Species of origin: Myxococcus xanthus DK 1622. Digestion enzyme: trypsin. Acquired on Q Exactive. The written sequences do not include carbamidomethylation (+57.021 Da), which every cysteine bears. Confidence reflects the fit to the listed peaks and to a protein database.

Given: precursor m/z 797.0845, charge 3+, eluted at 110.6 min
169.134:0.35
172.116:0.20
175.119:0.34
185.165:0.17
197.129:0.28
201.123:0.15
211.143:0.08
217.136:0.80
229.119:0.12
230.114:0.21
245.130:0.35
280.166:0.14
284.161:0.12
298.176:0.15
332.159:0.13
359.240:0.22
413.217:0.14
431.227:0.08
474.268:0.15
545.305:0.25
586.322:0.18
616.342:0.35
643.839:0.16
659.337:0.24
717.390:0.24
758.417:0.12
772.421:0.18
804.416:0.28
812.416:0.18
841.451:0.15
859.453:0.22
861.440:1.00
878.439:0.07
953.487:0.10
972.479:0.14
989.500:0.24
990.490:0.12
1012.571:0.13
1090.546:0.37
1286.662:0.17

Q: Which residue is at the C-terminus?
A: The residue is arginine (R).

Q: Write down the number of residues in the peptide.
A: The peptide is 23 residues long.

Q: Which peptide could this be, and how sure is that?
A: MIPFSVLDLSPVTQGSTAADALR
Confidence: 0.99

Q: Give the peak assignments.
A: 175.12 y1 +R | 359.24 y3 +AL | 474.27 y4 +D | 545.31 y5 +A | 616.34 y6 +A | 717.39 y7 +T | 804.42 y8 +S | 861.44 y9 +G | 431.23 y9(2+) | 989.50 y10 +Q | 1090.55 y11 +T | 1286.66 y13 +PV | 643.84 y13(2+) | 245.13 b2 +MI | 972.48 y10-NH3 | 217.14 a2 | 169.13 int PV-CO | 197.13 int PV | 201.12 int LS | 211.14 int IP | 229.12 int LD | 230.11 int TQ | 280.17 int LSP-H2O | 284.16 int SPV | 298.18 int LSP | 332.16 int PFS | 659.34 int PFSVLD

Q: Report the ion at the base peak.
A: The ion y9 gives the peak at m/z 861.440; it corresponds to the last 9 residues (GSTAADALR), charge 1+.

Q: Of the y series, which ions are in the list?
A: y1, y3, y4, y5, y6, y7, y8, y9, y10, y11 and y13.